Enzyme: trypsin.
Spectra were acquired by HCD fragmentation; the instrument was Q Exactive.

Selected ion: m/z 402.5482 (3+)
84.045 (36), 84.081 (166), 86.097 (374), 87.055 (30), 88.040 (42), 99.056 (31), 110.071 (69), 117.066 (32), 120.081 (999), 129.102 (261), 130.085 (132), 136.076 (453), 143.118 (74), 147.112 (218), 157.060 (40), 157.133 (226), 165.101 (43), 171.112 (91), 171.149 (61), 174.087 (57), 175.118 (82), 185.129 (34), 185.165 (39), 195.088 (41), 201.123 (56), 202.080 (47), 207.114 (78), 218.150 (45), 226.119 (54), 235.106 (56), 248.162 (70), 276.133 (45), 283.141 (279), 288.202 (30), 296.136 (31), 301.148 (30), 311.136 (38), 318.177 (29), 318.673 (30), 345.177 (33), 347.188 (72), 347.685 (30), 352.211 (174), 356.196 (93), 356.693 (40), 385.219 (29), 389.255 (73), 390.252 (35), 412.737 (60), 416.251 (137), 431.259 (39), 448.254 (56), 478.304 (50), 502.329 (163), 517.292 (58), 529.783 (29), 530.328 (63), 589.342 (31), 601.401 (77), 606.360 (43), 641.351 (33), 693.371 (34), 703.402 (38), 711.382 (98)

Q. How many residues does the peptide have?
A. Peptide length = 11 residues.

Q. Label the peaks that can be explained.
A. 147.112 [y1]; 248.162 [y2]; 416.251 [y4]; 517.292 [y5]; 711.382 [y7]; 356.196 [y7++]; 412.737 [y8++]; 448.254 [y9++]; 529.783 [y10++]; 311.136 [b2]; 345.177 [b6++]; 129.102 [y1-H2O]; 130.085 [y1-NH3]; 318.673 [y6-H2O++]; 693.371 [y7-H2O]; 347.188 [y7-H2O++]; 347.685 [y7-NH3++]; 283.141 [a2]; 143.118 [internal-IG-CO]; 157.133 [internal-AI-CO]; 171.112 [internal-IG]; 185.129 [internal-AI]; 195.088 [internal-GH]; 207.114 [internal-YA-CO]; 235.106 [internal-YA]; 296.136 [internal-GHT]; 84.081 [immonium K-NH3]; 86.097 [immonium L/I]; 110.071 [immonium H]; 120.081 [immonium F]; 136.076 [immonium Y]

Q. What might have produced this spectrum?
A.
- FYAIGHTPATK 99%